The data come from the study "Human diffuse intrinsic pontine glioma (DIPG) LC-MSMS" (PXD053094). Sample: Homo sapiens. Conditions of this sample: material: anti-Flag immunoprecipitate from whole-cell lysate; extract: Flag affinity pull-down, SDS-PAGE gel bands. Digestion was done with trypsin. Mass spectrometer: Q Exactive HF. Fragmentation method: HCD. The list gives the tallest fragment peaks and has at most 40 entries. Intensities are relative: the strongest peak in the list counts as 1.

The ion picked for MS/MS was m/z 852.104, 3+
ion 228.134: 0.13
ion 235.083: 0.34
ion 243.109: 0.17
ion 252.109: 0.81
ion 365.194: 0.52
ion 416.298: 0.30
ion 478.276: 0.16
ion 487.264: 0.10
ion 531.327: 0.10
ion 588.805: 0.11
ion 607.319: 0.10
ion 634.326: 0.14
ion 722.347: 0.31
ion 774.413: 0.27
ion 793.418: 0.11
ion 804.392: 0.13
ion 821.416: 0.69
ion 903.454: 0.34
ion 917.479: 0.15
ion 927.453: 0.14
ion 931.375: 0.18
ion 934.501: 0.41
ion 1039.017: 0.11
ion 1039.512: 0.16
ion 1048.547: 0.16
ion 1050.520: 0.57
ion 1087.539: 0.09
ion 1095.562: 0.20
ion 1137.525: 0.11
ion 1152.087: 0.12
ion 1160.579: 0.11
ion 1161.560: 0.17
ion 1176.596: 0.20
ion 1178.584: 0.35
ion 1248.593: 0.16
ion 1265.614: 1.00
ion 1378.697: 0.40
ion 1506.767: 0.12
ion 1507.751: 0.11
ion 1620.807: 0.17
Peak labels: 416.298 (y3+ +LRK), 531.327 (y4+ +D), 774.413 (y6+ +NE), 903.454 (y7+ +E), 1050.520 (y8+ +F), 1178.584 (y9+ +Q), 1265.614 (y10+ +S), 1378.697 (y11+ +L), 1506.767 (y12+ +Q), 1620.807 (y13+ +N), 1039.017 (y17++), 1095.562 (y18++ +I), 1152.087 (y19++ +L), 252.109 (b2+ +NH), 365.194 (b3+ +L), 478.276 (b4+ +I), 607.319 (b5+ +E), 722.347 (b6+ +D), 821.416 (b7+ +V), 934.501 (b8+ +L), 1048.547 (b9+ +N), 1176.596 (b10+ +Q), 588.805 (b10++), 1160.579 (y9-H2O+), 1161.560 (y9-NH3+), 1248.593 (y10-NH3+), 235.083 (b2-NH3+), 804.392 (b7-NH3+), 917.479 (b8-NH3+), 793.418 (a7+), 228.134 (LN internal), 243.109 (NQ internal), 1039.512 (y17++ M+1)
Likeliest peptide: NHLIEDVLNQLSQFENEDLRK 0.99
Mods: none; Theoretical neutral mass: 2553.2823 Da; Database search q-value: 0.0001; Organism: Homo sapiens; Order not shown by the fragments: N1-H2, N16-E17, L19-K21